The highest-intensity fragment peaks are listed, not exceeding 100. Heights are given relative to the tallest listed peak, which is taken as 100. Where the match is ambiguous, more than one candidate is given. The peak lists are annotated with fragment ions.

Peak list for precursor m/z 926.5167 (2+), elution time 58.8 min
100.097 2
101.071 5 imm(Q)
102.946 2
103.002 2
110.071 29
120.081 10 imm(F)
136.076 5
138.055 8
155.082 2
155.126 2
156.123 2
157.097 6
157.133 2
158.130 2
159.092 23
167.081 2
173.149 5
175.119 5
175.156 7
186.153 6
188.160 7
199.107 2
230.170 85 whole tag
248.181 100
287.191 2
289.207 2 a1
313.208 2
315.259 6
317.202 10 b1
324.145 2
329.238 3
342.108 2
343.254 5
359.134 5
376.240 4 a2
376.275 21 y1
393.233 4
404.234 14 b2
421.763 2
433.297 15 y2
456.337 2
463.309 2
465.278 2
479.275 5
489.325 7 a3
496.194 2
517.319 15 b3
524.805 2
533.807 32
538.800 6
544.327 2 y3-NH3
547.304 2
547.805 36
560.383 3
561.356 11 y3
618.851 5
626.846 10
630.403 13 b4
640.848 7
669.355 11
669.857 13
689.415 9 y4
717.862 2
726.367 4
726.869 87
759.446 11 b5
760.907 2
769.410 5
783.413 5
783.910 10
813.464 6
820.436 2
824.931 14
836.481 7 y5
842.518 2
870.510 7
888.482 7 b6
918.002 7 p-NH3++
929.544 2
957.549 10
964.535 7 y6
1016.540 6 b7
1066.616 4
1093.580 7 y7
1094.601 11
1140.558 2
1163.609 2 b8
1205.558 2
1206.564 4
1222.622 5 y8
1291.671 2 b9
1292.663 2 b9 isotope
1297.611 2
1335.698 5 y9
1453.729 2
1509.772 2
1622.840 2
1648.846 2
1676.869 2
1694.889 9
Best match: (tmt)-SSLLEEQFQQGK(tmt)
Confidence: very strong, 99%
Other contenders: nothing close
Modified residues: a TMT 6/10/11-plex tag on the N-terminus and a TMT 6/10/11-plex tag on K12
Error: +2.4 ppm
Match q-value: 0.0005
Taxon: Oreochromis niloticus
Precursor neutral mass: 1851.019 Da
Termini: one end was not made by the enzyme
Residues whose order the peaks leave open: none

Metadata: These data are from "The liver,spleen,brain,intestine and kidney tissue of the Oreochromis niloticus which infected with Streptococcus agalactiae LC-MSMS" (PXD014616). The origin of the sample is Oreochromis niloticus niloticus. Nile tilapia were infected with a virulent Streptococcus agalactiae strain (HN016) or its attenuated passage-derived strain (YM001), alongside uninfected controls, to study how the pathogen causes acute meningitis. Host tissues were analysed by TMT-labelled quantitative proteomics with high-pH peptide fractionation. Tissue lysis in urea/SDS, reduction, alkylation, trypsin digestion, TMT labelling, pooling, high-pH reversed-phase fractionation, then nanoLC C18 with Q Exactive MS/MS (m/z 350-1300). Conditions of this sample: fraction: 10. Digest: trypsin. The fragmentation method was HCD, and the measurements were made on Q Exactive.